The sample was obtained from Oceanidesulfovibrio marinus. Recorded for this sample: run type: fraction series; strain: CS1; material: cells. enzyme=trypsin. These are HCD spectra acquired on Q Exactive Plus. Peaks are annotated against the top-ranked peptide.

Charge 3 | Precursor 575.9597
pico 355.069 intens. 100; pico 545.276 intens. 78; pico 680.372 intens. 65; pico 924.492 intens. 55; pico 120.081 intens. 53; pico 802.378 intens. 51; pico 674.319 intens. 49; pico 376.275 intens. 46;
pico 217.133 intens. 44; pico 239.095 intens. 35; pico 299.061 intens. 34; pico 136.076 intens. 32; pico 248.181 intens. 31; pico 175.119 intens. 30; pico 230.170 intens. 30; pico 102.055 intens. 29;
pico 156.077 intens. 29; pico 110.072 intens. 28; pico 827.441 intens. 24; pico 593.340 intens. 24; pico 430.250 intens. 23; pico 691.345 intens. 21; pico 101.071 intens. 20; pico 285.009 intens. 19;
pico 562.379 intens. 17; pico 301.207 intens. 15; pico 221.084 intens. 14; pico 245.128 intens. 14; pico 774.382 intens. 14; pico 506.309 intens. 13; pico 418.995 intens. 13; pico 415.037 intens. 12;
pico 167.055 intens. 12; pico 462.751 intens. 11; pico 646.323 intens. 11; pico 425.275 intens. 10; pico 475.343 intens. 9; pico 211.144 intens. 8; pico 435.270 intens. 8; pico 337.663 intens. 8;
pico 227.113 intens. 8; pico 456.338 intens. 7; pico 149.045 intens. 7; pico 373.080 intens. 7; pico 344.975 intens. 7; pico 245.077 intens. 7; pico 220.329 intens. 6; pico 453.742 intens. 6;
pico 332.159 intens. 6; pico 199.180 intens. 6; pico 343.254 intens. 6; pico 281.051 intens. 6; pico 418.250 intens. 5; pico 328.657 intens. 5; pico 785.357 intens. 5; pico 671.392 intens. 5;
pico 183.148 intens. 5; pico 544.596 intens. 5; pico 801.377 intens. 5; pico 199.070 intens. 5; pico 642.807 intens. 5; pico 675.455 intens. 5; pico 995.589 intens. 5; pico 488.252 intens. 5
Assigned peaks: 545.28 [b3]; 680.37 [y6]; 924.49 [y8]; 120.08 [F immonium]; 802.38 [b5]; 674.32 [b4]; 217.13 [int. PF-CO]; 175.12 [y1]; 230.17 [tag ion]; 102.06 [E immonium]; 827.44 [y7]; 593.34 [y5]; 430.25 [b2]; 101.07 [Q immonium]; 301.21 [b1]; 245.13 [int. PF]; 774.38 [a5]; 506.31 [y4]; 462.75 [y8(2+)]; 646.32 [a4]; 435.27 [y3]; 245.08 [int. ED]; 453.74 [y8-H2O(2+)]; 332.16 [int. PFS]; 785.36 [b5-NH3]
Putative peptide: [+229.1629]-AEDEQPFSSAFLR (0.99)
Modifications: a TMT 6/10/11-plex tag on the N-terminus
Formula: C74[13C]4H117N18[15N]O25
Calculated monoisotopic mass: 1724.8573 Da
Error: +0.0 ppm
Intensity explained: 54%
Backbone bonds with an ion: 11 of 12
Precursor neutral mass: 1724.857 Da
Residues whose order the peaks leave open: F11-L12